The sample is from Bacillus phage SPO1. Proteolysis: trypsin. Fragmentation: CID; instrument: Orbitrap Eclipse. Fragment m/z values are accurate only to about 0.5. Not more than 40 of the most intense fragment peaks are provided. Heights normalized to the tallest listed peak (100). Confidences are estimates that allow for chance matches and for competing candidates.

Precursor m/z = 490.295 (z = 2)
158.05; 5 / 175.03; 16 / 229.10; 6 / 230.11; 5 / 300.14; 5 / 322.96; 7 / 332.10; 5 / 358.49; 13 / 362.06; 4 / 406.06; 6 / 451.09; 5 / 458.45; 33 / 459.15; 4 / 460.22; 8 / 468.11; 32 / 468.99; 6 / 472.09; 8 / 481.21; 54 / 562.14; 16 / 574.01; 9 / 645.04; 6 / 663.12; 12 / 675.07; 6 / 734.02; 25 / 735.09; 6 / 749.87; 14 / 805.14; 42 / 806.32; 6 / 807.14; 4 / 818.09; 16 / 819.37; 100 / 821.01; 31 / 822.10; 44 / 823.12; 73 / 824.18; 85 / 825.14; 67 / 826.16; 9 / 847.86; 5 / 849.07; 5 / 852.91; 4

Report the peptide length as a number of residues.
It contains 7 residues.

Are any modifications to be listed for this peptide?
Yes - a TMTpro tag on the N-terminus.

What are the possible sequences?
(+304.21)-TGVTAAR
Confidence in the match: 0.95
Next best: none

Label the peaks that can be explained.
- 175.03: y1
- 406.06: b1
- 481.21: precursor-H2O(2+)
- 562.14: b3
- 574.01: y6
- 645.04: b4-H2O
- 663.12: b4
- 734.02: b5
- 735.09: b5 isotope
- 805.14: b6
- 806.32: b6 isotope

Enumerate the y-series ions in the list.
y1 and y6.

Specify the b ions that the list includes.
b1, b3, b4, b5 and b6.

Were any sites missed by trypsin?
The peptide contains none.

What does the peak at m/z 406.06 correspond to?
That peak, m/z 406.06, is b1: the first residue (T), charge 1+.